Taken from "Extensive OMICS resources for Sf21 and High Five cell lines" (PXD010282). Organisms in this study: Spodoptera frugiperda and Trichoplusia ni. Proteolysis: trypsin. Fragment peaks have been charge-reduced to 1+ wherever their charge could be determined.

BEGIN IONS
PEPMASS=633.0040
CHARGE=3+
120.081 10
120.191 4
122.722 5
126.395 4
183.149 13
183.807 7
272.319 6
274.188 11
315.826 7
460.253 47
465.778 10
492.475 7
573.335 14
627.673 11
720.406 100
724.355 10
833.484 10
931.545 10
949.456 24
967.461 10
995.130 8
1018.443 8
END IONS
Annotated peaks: 120.081 [F immonium] | 274.188 [y2] | 460.253 [y4] | 465.778 [y8 2+] | 573.335 [y5] | 720.406 [y6] | 724.355 [b6] | 833.484 [y7] | 949.456 [b9-H2O] | 967.461 [b9]
First choice: VSVWHDAATPIFLGEVR 90%
Modified residues: none | Elemental formula: C88H133N23O24 | Mass error: +0.4 ppm | Share of listed intensity explained: 73% | Cleavages seen: 7 of 16 | Residues the ladder does not order: V1-D6, A7-T9, G14-E15, V16-R17